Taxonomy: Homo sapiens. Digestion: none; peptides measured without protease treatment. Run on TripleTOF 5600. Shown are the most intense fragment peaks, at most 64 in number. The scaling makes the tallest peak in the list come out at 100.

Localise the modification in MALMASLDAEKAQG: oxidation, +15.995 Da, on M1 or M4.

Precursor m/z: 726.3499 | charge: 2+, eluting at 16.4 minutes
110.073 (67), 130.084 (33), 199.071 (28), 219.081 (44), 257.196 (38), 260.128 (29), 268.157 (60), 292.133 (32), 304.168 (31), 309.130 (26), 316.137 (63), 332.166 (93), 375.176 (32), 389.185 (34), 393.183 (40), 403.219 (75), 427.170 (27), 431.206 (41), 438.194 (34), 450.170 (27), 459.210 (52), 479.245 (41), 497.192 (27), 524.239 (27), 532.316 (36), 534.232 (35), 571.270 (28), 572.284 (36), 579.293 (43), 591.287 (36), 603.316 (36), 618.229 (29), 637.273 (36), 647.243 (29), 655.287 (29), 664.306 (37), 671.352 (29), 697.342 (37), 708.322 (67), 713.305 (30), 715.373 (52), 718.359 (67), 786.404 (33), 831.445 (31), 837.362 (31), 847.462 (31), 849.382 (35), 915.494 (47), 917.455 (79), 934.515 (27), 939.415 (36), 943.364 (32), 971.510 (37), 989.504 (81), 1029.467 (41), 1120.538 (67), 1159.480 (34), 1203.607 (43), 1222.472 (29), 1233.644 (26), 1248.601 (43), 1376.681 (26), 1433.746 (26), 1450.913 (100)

The modified site is M1, giving M[Oxidation]ALMASLDAEKAQG. Fits M1, not M4: b2 at 219.081, b3 at 332.166 and y11 at 1120.538.

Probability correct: 0.99
Fragment ions:
| m/z | ion |
|---|---|
| 219.081 | b2 |
| 304.168 | a3 |
| 332.166 | b3 |
| 534.232 | b5 |
| 603.316 | y6 |
| 849.382 | b8 |
| 989.504 | y10 |
| 1120.538 | y11 |
| 1233.644 | y12 |
| 1248.601 | b12 |
| 1376.681 | b13 |